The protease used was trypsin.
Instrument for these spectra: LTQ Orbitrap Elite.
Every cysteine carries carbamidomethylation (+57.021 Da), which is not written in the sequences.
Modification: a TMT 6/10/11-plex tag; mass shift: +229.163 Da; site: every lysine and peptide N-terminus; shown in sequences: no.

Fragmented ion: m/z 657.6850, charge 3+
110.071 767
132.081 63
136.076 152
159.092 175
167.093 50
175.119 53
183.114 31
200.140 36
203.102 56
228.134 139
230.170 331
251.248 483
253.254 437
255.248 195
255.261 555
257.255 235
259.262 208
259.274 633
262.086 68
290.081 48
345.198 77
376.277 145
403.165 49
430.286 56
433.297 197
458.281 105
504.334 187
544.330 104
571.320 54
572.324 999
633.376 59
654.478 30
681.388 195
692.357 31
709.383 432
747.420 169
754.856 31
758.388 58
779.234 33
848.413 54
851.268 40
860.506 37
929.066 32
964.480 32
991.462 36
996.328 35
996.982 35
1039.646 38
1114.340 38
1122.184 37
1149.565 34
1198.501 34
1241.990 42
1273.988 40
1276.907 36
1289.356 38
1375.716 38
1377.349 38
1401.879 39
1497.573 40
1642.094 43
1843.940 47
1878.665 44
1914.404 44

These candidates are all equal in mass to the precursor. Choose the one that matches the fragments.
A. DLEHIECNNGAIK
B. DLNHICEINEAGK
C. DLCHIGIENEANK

The answer is B, DLNHICEINEAGK.

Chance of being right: 99%
Fragment ions: 376.277 -> y_1+ | 433.297 -> y_2+ | 504.334 -> y_3+ | 633.376 -> y_4+ | 747.420 -> y_5+ | 860.506 -> y_6+ | 345.198 -> b_1+ | 458.281 -> b_2+ | 572.324 -> b_3+ | 709.383 -> b_4+ | 692.357 -> b_4-NH3+ | 964.480 -> b_6-H2O+ | 430.286 -> a_2+ | 544.330 -> a_3+ | 681.388 -> a_4+ | 403.165 -> int(ICE) | 110.071 -> immonium H | 230.170 -> cleaved tag